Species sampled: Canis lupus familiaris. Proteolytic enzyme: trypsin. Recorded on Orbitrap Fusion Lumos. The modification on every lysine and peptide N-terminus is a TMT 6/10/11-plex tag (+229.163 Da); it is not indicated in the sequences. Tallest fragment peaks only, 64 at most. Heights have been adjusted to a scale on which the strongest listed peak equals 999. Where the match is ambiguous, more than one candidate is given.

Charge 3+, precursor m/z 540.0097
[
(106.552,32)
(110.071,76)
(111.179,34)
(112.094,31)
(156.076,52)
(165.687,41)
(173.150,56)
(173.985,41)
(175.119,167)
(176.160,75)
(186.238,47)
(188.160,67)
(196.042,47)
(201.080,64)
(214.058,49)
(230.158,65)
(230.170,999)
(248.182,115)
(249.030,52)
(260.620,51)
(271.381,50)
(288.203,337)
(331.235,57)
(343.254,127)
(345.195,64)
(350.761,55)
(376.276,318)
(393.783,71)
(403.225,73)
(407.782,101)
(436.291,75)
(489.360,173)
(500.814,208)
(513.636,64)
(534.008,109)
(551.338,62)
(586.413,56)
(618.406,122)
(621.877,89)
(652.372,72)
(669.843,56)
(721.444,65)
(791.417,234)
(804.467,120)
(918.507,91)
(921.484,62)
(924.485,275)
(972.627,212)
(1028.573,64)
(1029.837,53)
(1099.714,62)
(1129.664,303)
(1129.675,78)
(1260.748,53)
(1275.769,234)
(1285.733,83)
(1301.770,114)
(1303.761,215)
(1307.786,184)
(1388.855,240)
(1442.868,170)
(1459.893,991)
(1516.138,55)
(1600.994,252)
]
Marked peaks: y(1) +K 376.28; y(2) +L 489.36; y(3) +E 618.41; y(5) +GE 804.47; y(6) +N 918.51; y(7) +K 1275.77; b(1) +L 343.25; b(2)^2 +K 350.76; b(3)^2 +N 407.78; b(4)^2 +G 436.29; b(5)^2 +E 500.81; b(6) +E 1129.66; b(7)^2 +L 621.88; prec-18^3 534.01; cleaved tag 230.17
Peptide call: LKNGEELK (prob. 98%)
PTMs: only the fixed ones; Formula: C64[13C]12H131N14[15N]3O20; Precursor error: +0.2 ppm; Backbone bonds with an ion: 7 of 7; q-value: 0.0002; Order not shown by the fragments: none